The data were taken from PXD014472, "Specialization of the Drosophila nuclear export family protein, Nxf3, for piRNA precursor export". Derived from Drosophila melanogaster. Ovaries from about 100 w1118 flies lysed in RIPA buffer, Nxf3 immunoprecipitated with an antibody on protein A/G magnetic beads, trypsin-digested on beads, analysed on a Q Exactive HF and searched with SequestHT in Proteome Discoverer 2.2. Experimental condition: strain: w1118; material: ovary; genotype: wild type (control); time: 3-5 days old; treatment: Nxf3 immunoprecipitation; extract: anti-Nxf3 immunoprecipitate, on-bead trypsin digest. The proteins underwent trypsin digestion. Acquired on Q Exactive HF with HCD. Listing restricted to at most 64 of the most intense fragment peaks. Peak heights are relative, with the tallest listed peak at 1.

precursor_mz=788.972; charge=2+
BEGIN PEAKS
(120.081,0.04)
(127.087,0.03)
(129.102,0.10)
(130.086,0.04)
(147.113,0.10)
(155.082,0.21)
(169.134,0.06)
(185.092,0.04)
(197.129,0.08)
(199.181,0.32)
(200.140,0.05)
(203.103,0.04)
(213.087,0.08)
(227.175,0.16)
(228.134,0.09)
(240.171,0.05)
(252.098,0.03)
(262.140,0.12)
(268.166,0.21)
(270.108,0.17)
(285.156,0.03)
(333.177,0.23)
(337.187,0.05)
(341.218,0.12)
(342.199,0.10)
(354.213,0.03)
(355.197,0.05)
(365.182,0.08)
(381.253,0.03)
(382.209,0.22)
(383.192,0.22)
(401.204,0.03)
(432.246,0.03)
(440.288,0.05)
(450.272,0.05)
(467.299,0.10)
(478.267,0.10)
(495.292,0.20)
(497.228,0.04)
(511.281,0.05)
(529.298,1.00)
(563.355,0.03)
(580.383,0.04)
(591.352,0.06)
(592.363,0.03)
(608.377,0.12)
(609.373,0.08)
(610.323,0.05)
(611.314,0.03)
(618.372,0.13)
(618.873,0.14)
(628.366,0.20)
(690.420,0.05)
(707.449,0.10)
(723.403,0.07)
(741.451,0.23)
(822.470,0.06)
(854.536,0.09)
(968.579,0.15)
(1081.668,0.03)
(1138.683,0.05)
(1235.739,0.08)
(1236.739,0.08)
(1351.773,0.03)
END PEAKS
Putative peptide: ILDPGLNILVPVADK
Chance of being right: 0.99
Molecular formula: C73H125N17O21; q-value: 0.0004; Protein match: SD03319p (Stoml2, Q8T3K9); Location: 66-80; Precursor neutral mass: 1575.929 Da; Residues whose order the peaks leave open: none
Fragment annotation: y1 = 147.11, y2 = 262.14, y3 = 333.18, y4 = 432.25, y5 = 529.30, y6 = 628.37, y7 = 741.45, y8 = 854.54, y9 = 968.58, y10 = 1081.67, y11 = 1138.68, y12 = 1235.74, y12(2+) = 618.37, b2 = 227.18, b3 = 342.20, b7 = 723.40, y1-H2O = 129.10, y1-NH3 = 130.09, b5-H2O = 478.27, b6-H2O = 591.35, a2 = 199.18, internal-PG-CO = 127.09, internal-PG = 155.08, internal-VP-CO = 169.13, internal-DP-CO = 185.09, internal-VP = 197.13, internal-LN-CO = 200.14, internal-DP = 213.09, internal-LN = 228.13, internal-PGL = 268.17, internal-DPG = 270.11, internal-GLN = 285.16, internal-LNI = 341.22, internal-PGLN = 382.21, internal-LDPG = 383.19, internal-NILV = 440.29, internal-PGLNI = 495.29, internal-PGLNIL = 608.38, y12(2+) M+1 = 618.87, y12 M+1 = 1236.74